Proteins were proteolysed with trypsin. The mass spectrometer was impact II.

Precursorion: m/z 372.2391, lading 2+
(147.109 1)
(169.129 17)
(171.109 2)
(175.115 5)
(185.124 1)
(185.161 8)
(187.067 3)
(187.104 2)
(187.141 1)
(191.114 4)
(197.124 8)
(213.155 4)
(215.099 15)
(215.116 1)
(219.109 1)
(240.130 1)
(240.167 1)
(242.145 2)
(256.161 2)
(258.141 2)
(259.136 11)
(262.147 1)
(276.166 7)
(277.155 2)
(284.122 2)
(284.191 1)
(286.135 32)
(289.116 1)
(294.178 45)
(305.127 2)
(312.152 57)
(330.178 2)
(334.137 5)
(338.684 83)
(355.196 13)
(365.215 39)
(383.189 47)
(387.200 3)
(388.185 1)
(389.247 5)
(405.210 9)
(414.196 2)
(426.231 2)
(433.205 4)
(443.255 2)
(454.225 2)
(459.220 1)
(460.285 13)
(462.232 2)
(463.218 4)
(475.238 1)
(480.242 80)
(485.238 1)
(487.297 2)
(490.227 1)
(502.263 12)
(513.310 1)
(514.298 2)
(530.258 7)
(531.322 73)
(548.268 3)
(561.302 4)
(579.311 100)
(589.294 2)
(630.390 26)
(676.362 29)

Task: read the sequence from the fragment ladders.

With a charge of 2+, the precursor at m/z 372.2391 amounts to 742.464 Da as a neutral molecule.

Take water plus a proton (19.018) as the start and read the y series from the C-terminus:
y1 175.115: +156.097 = R
y2 276.166: +101.051 = T
y3 389.247: +113.081 = L/I
y4 460.285: +71.038 = A
y5 531.322: +71.037 = A
y6 630.390: +99.068 = V
The last y ion falls 113.08 short of MH+, which corresponds to L/I

We match the spectrum to IVAALTR, calculated mass 742.470 Da. Note that the steps do not separate L from I.

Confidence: 0.99
Fragment ions: 175.115 y1, 185.161 a2, 259.136 y2-NH3, 276.166 y2, 284.191 b3, 389.247 y3, 443.255 y4-NH3, 460.285 y4, 513.310 y5-H2O, 514.298 y5-NH3, 531.322 y5, 630.390 y6